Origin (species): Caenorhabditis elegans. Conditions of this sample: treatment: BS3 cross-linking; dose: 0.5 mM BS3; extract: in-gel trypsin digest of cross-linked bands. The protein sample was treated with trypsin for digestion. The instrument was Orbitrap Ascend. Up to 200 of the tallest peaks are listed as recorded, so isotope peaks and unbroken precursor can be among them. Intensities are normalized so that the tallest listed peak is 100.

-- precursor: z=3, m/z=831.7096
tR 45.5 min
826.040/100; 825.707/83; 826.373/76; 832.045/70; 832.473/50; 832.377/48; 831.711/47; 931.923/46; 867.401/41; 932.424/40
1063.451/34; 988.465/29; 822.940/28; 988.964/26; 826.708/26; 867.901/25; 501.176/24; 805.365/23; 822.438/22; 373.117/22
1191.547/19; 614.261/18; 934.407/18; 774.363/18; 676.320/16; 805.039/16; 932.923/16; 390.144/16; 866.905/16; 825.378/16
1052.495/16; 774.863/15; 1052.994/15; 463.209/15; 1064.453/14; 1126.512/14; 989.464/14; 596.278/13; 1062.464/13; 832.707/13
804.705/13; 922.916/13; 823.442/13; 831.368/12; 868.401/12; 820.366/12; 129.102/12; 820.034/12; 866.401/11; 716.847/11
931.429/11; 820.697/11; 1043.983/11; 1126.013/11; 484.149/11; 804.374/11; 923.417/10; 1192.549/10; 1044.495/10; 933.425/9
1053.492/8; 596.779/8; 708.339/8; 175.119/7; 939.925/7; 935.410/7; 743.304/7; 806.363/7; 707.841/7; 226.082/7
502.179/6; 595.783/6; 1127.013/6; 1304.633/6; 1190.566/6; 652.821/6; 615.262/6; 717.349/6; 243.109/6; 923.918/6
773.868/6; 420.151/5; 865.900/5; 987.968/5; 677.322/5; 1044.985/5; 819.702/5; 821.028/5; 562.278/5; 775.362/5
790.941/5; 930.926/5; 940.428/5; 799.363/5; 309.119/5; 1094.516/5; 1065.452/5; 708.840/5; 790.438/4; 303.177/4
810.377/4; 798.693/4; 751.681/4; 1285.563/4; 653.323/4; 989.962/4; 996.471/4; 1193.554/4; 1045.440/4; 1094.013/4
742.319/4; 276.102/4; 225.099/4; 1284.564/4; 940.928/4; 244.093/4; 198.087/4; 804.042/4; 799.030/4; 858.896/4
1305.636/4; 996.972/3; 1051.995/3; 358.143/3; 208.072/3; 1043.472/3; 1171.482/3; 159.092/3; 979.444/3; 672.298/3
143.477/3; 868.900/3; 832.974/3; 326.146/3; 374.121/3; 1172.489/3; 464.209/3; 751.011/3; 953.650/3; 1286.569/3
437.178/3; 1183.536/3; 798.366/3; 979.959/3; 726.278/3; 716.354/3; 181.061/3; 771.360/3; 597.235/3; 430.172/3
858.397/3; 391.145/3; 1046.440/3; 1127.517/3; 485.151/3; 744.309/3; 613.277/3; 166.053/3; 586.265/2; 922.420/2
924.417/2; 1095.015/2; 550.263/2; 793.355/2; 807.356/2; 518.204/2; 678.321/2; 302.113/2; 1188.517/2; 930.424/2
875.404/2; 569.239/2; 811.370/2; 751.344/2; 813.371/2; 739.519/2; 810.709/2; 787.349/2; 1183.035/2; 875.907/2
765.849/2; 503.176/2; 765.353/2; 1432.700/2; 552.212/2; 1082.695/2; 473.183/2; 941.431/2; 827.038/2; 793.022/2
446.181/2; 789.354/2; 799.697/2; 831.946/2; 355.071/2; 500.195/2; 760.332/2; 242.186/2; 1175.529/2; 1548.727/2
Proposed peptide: QNM[Oxidation]QLEWDQLKEQ[Deamidated]ENVC[Carbamidomethyl]QR
Posterior probability: 95%
Modifications: oxidation on M3, deamidation on Q13 and carbamidomethylation on C17
Chemical formula: C102H161N31O38S2
Bond coverage: 17 of 18
Source protein: Chromosome condensation protein dpy-27 (dpy-27, P48996)
Species: Caenorhabditis elegans
Precursor neutral mass: 2492.107 Da
Order taken from the database: Q13-E14
What each peak is:
imm(W)	159.092
y1	175.119
b2-H2O	225.099
b2-NH3	226.082
internal LK	242.186
b2	243.109
internal DQ	244.093
internal M[Oxidation]Q	276.102
internal WD	302.113
y2	303.177
b3-CH4SO	326.146
b3-NH3	373.117
b3-NH3 13C	374.121
b3	390.144
b3 13C	391.145
internal WDQ	430.172
y3-NH3	446.181
y3	463.209
y3 13C	464.209
b4-H2O	500.195
b4-NH3	501.176
internal EQ[Deamidated]EN	502.179
b4	518.204
y4	562.278
y9++	596.278
y9++ 13C	596.779
b5-H2O	613.277
b5-NH3	614.261
b5-NH3 13C	615.262
y10++	652.821
y10++ 13C	653.323
y5	676.320
y5 13C	677.322
y5 13C2	678.321
y11-H2O++	707.841
y11-NH3++	708.339
y11-NH3++ 13C	708.840
y11++	716.847
y11++ 13C	717.349
b6-H2O	742.319
b6-NH3	743.304
b6-NH3 13C	744.309
y17+++	751.011
y17+++ 13C	751.344
y17+++ 13C2	751.681
b6	760.332
y12-H2O++	765.353
y12-H2O++ 13C	765.849
b12-H2O++	771.360
y12++	774.363
y12++ 13C	774.863
y12++ 13C2	775.362
y6-H2O	787.349
p-CH4SO+++	810.377
p-CH4SO+++ 13C	810.709
p-H2O+++	825.707
p-H2O+++ 13C	826.040
p-H2O+++ 13C2	826.373
p-H2O+++ 13C3	826.708
p+++	831.711
p+++ 13C	832.045
p+++ 13C2	832.377
p+++ 13C3	832.707
y13-H2O++	858.397
y13-NH3++	858.896
y13++	867.401
y13++ 13C	867.901
y13++ 13C2	868.401
y13++ 13C3	868.900
y14-H2O++	922.916
y14-H2O++ 13C	923.417
y14-H2O++ 13C2	923.918
y14-H2O++ 13C3	924.417
y14++	931.923
y14++ 13C	932.424
y14++ 13C2	932.923
y14++ 13C3	933.425
y7	934.407
y7 13C	935.410
y15-NH3++	979.959
y15++	988.465
y15++ 13C	988.964
y15++ 13C2	989.464
y15++ 13C3	989.962
y16-NH3++	1043.983
y8-H2O	1045.440
y8-H2O 13C	1046.440
y16++	1052.495
y16++ 13C	1052.994
y16++ 13C2	1053.492
y8	1063.451
y8 13C	1064.453
y8 13C2	1065.452
y17-CH4SO++	1094.013
y17-CH4SO++ 13C	1094.516
y17-CH4SO++ 13C2	1095.015
y17++	1126.013
y17++ 13C	1126.512
y17++ 13C2	1127.013
y17++ 13C3	1127.517
b9-H2O	1171.482
b9-H2O 13C	1172.489
y18++	1183.035
y18++ 13C	1183.536
y9	1191.547
y9 13C	1192.549
y9 13C2	1193.554
b10-H2O	1284.564
b10-NH3	1285.563
b10-NH3 13C	1286.569
y10	1304.633
y10 13C	1305.636
y11	1432.700